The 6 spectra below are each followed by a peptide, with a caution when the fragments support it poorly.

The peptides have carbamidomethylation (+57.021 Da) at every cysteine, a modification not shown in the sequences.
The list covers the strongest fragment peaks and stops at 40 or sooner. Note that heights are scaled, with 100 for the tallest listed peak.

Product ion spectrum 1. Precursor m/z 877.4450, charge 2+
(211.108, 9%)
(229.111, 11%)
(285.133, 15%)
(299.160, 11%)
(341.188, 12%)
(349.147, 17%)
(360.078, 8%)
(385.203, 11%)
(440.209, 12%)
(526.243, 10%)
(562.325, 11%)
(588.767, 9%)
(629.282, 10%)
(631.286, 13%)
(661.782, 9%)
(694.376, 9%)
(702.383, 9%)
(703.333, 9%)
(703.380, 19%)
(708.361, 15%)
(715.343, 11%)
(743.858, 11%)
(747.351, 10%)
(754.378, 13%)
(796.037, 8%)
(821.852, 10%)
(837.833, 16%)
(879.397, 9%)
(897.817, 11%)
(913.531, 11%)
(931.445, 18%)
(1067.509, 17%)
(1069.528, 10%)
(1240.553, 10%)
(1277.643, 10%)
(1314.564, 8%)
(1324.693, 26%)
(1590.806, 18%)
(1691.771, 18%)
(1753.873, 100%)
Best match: YGQKPLPFDSLN[Deamidated]AFR [favoured, 65%]
Peak labels: 349.147 -> b3 | 694.376 -> y12-H2O²⁺ | 703.380 -> y12²⁺ | 708.361 -> y6 | 1067.509 -> y9 | 1277.643 -> y11 | 1590.806 -> y14 | 1753.873 -> prec

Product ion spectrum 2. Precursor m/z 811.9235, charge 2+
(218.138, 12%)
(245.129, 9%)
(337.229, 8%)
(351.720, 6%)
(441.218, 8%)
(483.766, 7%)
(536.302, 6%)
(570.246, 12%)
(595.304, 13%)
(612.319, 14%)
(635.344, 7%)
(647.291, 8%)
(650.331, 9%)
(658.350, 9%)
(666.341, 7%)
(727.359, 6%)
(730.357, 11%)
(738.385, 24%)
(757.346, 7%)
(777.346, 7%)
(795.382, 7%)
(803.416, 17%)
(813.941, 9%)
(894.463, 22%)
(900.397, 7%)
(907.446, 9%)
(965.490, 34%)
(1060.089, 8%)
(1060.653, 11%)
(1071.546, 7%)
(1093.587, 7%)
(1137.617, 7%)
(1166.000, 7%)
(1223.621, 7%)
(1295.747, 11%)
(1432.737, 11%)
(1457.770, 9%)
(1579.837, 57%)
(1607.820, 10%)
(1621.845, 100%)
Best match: FPLEK[Carbamyl]AVEAFETAK [probable, 85%]
Chemical formula: C75H115N17O23
Precursor mass error: -1.7 ppm
Protein match: Sorbitol dehydrogenase (Sord, Q64442)
Peak labels: 245.129 -> b2 | 595.304 -> y5 | 658.350 -> b5 | 666.341 -> y6 | 730.357 -> b13-NH3²⁺ | 738.385 -> y13²⁺ | 795.382 -> y7 | 965.490 -> y9

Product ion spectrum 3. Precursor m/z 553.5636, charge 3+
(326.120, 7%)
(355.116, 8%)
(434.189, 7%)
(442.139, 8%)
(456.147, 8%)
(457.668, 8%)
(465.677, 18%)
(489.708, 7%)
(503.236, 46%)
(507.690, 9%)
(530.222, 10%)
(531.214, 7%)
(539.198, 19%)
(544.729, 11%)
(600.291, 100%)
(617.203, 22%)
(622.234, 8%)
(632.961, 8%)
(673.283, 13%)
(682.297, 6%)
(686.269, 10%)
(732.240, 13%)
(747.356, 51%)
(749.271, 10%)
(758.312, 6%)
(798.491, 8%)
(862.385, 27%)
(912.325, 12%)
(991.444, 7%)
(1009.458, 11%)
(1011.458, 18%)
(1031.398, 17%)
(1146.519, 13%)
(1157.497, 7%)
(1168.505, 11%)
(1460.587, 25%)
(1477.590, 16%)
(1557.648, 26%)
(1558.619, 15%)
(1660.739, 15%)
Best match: TPD[Dehydrated]CGHFDFPACPR [uncertain, 50%] or T[Dehydrated]PDCGHFDFPACPR [outside chance, 25%]
Localization is not certain.
Peak labels (first sequence): 355.116 -> internal-CGH | 456.147 -> b4 | 503.236 -> y4 | 600.291 -> y5 | 673.283 -> y11-H2O²⁺ | 682.297 -> y11²⁺ | 747.356 -> y6 | 862.385 -> y7 | 912.325 -> b8 | 991.444 -> y8-H2O | 1009.458 -> y8 | 1146.519 -> y9 | 1460.587 -> y12 | 1557.648 -> y13

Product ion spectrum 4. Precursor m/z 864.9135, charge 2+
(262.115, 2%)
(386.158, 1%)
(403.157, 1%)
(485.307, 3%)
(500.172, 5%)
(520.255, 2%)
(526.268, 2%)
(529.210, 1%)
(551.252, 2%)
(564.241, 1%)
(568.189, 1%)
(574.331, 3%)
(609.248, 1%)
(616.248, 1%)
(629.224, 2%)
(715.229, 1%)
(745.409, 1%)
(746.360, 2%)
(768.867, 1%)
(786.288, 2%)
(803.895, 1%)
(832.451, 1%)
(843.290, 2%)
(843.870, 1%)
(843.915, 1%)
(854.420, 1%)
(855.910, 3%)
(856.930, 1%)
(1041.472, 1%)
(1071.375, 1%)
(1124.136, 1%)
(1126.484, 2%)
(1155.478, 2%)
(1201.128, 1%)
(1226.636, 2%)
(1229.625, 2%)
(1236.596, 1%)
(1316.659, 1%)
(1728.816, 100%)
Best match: GFGTDEQAIVDVVSNR with a sodium ion in place of a proton (+21.982 Da) (unlocalised) [uncertain, 40%]
Peak labels: 262.115 -> b3 | 500.172 -> b5 | 574.331 -> y5 | 629.224 -> b6 | 855.910 -> prec-H2O²⁺ | 1155.478 -> b11 | 1229.625 -> y11

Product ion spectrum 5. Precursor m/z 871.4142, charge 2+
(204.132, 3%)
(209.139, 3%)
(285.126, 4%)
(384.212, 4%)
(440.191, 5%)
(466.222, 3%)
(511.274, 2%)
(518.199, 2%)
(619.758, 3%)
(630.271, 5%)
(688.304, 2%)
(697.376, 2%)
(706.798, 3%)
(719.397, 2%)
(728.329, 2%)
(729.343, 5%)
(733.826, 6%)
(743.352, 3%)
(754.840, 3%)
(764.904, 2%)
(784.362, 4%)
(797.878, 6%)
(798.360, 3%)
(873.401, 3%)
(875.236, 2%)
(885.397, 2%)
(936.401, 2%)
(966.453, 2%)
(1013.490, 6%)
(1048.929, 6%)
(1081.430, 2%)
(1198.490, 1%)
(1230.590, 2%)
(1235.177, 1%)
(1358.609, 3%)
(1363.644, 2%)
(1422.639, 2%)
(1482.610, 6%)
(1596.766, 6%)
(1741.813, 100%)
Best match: no peptide assigned

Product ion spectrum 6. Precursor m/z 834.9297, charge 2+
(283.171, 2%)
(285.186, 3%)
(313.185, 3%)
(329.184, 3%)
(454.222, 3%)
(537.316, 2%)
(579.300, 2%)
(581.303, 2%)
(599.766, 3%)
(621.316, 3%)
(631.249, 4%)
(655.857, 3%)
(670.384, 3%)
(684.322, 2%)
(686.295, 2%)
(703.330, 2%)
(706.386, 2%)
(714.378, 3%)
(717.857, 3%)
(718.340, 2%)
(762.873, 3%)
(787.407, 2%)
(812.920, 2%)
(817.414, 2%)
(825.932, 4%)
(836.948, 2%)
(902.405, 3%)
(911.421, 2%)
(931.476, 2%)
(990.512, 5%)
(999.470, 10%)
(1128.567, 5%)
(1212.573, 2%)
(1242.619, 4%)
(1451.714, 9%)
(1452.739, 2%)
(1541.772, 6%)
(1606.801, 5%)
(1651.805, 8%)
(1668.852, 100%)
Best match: TGVAVNKPAEFTVDAK and a sodium ion in place of a proton (+21.982 Da), position not fixed by the fragments [uncertain, 40%]
Peak labels: 329.184 -> b4 | 454.222 -> y4 | 621.316 -> y11²⁺ | 670.384 -> b7 | 684.322 -> y6-H2O | 717.857 -> b14-NH3²⁺ | 825.932 -> prec-H2O²⁺ | 999.470 -> y9 | 1451.714 -> b14 | 1668.852 -> prec

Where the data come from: Sampled organism(s): Mus musculus. enzyme=trypsin. Acquired on timsTOF Pro. Fragments with a clear isotope pattern were recalculated as singly charged ions.